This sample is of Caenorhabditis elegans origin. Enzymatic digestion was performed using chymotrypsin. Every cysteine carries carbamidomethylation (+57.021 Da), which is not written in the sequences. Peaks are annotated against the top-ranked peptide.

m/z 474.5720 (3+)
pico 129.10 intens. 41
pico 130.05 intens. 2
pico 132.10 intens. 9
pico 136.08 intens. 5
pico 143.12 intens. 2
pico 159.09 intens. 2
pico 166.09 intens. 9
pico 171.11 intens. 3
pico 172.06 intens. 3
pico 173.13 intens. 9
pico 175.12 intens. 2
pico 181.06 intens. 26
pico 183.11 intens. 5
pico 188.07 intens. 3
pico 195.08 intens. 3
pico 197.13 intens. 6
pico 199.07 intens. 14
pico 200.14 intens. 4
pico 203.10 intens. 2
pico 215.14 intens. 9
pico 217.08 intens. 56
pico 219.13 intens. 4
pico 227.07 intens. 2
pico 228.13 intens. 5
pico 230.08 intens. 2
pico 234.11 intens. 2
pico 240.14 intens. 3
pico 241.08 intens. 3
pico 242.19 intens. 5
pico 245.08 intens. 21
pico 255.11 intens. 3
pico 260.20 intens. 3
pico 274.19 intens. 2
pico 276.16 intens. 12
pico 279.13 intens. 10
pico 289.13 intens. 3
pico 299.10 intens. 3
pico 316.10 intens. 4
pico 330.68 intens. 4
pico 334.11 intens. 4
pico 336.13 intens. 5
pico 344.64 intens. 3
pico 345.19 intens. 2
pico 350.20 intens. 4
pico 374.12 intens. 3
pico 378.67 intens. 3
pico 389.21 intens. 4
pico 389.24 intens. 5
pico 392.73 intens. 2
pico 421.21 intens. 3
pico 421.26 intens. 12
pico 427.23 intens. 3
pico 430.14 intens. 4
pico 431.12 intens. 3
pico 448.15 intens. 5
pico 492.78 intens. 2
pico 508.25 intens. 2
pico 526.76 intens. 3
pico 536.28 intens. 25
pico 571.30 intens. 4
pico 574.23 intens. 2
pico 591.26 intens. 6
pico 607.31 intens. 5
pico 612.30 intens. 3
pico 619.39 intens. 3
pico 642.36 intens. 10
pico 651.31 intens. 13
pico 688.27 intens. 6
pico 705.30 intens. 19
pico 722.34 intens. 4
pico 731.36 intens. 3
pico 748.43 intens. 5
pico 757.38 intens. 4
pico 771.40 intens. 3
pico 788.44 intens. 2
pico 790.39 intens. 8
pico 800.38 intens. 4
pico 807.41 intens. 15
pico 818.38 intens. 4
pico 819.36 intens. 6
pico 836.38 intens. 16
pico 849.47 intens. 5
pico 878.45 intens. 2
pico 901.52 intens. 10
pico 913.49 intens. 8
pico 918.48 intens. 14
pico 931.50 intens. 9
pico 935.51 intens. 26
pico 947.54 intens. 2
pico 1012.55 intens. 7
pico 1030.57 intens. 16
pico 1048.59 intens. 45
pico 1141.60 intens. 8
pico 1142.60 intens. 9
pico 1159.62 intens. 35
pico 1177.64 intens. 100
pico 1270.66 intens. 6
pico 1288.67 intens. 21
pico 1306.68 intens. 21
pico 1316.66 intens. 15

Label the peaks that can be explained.
166.09 y1, 421.26 y3, 536.28 y4, 651.31 y5, 807.41 y6, 935.51 y7, 1048.59 y8, 350.20 y8^3, 1177.64 y9, 1306.68 y10, 245.08 b2, 374.12 b3, 771.40 b6, 790.39 y6-NH3, 918.48 y7-NH3, 1159.62 y9-H2O, 1288.67 y10-H2O, 227.07 b2-H2O, 217.08 a2, 242.19 internal IK

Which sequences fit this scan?
1. DEEIKRDDRVF 0.99